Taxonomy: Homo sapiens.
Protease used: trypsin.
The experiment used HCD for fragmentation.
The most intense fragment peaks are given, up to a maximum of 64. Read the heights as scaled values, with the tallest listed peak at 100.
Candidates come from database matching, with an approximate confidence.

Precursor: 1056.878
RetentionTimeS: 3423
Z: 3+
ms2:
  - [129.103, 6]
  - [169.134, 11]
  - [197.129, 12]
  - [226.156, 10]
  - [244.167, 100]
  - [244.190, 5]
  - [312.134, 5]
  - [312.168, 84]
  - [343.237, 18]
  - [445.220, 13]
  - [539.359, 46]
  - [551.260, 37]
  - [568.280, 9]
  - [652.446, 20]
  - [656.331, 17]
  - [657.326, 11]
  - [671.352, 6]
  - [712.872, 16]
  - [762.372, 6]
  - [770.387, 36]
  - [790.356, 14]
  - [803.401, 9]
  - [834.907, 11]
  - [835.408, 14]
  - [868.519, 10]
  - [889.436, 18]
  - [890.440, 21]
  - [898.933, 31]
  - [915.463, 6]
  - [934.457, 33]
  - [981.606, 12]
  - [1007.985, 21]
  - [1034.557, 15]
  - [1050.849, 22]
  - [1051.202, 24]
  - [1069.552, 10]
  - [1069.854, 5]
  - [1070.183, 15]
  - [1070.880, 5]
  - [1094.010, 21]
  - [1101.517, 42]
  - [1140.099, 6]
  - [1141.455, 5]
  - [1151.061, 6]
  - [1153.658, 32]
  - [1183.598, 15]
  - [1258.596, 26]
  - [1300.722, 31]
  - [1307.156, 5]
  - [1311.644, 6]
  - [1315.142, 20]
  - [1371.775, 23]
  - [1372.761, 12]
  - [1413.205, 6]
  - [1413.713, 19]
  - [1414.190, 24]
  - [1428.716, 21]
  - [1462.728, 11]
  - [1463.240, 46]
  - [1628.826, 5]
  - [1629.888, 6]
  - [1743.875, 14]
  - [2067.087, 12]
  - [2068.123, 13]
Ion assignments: y_2 at 244.17 | y_3 at 343.24 | y_5 at 539.36 | y_6 at 652.45 | y_8 at 868.52 | y_9 at 981.61 | y_11 at 1153.66 | y_12 at 1300.72 | y_13 at 1371.78 | y_16 at 1743.88 | y_19 at 2067.09 | y_21^2 at 1140.10 | y_22^2 at 1183.60 | y_28^2 at 1428.72 | b_8 at 803.40 | b_9 at 890.44 | b_16^2 at 835.41 | b_22^2 at 1151.06 | b_27^2 at 1413.71 | b_28^2 at 1463.24 | y_1-H2O at 129.10 | y_2-H2O at 226.16 | b_6-H2O at 551.26 | b_15-NH3^2 at 762.37 | precursor-NH3^3 at 1051.20 | PV-CO internal at 169.13 | PV internal at 197.13
Sequence: [Acetyl]-RNGAAGPHSPDPLLDEQAFGDLTDLPVVPK (99%)
Mods: acetylation on the N-terminus | Formula: C140H218N38O46 | Theoretical neutral mass: 3167.5887 Da | Share of listed intensity explained: 49% | Cleavages seen: 15 of 29 | Protein match: Cdc42 effector protein 4 (CDC42EP4, Q9H3Q1) | Residues: 166-195 | Organism: Homo sapiens | Observed mass: 3167.612 Da | Order taken from the database: R1-N2, G3-H8, P10-D11, P12-L14, D15-E16, G20-D21, T23-D24, P26-V27, P29-K30